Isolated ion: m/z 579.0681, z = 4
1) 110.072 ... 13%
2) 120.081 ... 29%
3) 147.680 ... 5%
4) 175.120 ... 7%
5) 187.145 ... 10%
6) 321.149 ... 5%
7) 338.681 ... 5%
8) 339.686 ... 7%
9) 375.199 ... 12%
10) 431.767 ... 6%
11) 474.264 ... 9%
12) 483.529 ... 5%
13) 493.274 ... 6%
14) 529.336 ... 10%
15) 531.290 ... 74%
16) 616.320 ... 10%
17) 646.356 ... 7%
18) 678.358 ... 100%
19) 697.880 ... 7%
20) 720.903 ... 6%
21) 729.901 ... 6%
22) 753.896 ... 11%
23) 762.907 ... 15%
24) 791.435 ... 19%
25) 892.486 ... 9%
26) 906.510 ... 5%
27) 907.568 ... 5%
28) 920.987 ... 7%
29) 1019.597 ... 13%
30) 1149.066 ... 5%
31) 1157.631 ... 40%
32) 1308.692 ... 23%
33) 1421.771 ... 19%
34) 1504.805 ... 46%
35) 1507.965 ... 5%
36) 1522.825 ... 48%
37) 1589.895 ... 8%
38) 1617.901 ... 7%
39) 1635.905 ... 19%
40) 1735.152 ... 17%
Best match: M[Oxidation]K[TMT6plex]K[TMT6plex]EDDSLTIFGVAER
Confidence in the match: very high, 99%
Molecular formula: C95[13C]8H171N23[15N]2O32S
Calculated mass: 2312.2452 Da
Precursor mass error: -0.8 ppm
Explained intensity: 65%
Backbone bonds with an ion: 8 of 15
Protein match: Neurofascin (Nfasc, Q810U3)
Protein positions: 570-585
Species: Mus musculus
Precursor neutral mass: 2312.243 Da
Fragment ions:
  678.36 y6
  531.29 y5
  1522.83 b9
  1504.81 b9-H2O
  120.08 imm. F
  1308.69 b7
  791.44 y7
  1421.77 b8
  1635.91 b10
  375.20 y3
  474.26 y4
  892.49 y8
  1617.90 b10-H2O
  339.69 y6^2
  175.12 y1

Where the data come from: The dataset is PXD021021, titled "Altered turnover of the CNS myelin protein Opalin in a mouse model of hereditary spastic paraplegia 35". The sample material stems from Mus musculus. Conditions of this sample: material: brain myelin; mixed conditions: wild type and FA2H knockout at 6, 13 and 17 months. The proteins underwent trypsin digestion. The instrument used was LTQ Orbitrap Velos. Fragment peaks have been charge-reduced to 1+ wherever their charge could be determined.